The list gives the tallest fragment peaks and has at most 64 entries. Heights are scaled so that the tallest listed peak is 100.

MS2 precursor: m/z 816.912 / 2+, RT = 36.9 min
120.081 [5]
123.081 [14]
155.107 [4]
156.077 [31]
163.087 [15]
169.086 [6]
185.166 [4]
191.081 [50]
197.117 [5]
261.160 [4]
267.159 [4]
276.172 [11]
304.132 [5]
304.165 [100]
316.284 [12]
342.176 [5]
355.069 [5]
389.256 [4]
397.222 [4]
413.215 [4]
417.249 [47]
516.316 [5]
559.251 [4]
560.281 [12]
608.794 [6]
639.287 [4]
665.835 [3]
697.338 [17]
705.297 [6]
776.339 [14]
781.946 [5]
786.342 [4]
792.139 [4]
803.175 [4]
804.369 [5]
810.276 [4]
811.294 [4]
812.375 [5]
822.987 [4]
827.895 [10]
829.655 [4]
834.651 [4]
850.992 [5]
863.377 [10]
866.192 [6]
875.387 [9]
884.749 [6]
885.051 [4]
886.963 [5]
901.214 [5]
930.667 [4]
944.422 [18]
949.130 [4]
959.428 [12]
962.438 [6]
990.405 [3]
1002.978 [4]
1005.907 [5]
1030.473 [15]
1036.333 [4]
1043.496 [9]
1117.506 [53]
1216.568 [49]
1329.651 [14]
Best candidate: [Carbamyl]-FIIVSAFDHFASVH (99%)
Mods: carbamylation on the N-terminus
Elemental formula: C78H109N19O20
Calculated mass: 1631.8096 Da
Share of listed intensity explained: 65%
Bonds covered: 12 of 13
Matched peaks: F immonium at 120.081 | y1 at 156.077 | a1 at 163.087 | b1 at 191.081 | a2 at 276.172 | b2 at 304.165 | y3 at 342.176 | a3 at 389.256 | y4 at 413.215 | b3 at 417.249 | b4 at 516.316 | y10 2+ at 559.251 | y5 at 560.281 | y11 2+ at 608.794 | y6 at 697.338 | y7 at 812.375 | y8 at 959.428 | y9 at 1030.473 | y10 at 1117.506 | y11 at 1216.568 | y12 at 1329.651

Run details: The sample was sourced from Homo sapiens. Recorded for this sample: run type: fraction series; strain: HEK293; material: cells; fraction: 11. Fragmentation method: HCD.